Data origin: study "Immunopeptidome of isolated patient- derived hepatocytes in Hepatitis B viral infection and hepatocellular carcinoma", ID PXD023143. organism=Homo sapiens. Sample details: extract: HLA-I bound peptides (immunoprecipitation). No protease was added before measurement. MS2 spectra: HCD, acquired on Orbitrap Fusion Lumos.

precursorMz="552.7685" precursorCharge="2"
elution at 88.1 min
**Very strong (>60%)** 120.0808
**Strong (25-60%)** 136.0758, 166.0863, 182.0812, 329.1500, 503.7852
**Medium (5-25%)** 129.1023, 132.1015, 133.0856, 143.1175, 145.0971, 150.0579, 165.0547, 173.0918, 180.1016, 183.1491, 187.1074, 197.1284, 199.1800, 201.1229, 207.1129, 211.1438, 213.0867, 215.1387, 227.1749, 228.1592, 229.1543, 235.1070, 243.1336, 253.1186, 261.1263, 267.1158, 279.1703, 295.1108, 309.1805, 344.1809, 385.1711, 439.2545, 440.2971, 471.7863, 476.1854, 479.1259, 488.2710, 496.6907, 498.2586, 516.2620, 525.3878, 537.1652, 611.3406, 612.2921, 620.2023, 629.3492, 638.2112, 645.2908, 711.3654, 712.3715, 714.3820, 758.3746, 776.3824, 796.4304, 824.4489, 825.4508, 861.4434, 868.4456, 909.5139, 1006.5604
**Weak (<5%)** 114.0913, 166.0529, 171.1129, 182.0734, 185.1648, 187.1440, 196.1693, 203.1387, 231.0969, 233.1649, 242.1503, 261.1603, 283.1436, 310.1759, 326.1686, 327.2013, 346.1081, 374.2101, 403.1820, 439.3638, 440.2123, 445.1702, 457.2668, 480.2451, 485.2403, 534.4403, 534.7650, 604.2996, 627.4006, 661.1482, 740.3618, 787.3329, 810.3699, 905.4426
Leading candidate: TATELIM[Oxidation]FY
Conf.: 99%
Competing matches: nothing close
Chemical formula: C51H77N9O16S
Observed mass: 1103.522 Da
Order taken from the database: T1-A2, T3-E4
Fragment assignments:
| m/z | ion |
|---|---|
| 120.0808 | imm(F) |
| 136.0758 | imm(Y) |
| 145.0971 | a2 |
| 173.0918 | b2 |
| 182.0812 | y1 |
| 326.1686 | internal-TEL-H2O |
| 329.1500 | y2 |
| 344.1809 | internal-TEL |
| 374.2101 | internal-LIM[Oxidation] |
| 385.1711 | b4-H2O |
| 403.1820 | b4 |
| 457.2668 | internal-TELI |
| 476.1854 | y3 |
| 488.2710 | a5 |
| 498.2586 | b5-H2O |
| 516.2620 | b5 |
| 611.3406 | b6-H2O |
| 629.3492 | b6 |
| 758.3746 | b7-H2O |
| 776.3824 | b7 |
| 868.4456 | y7-CH4SO |
| 905.4426 | b8-H2O |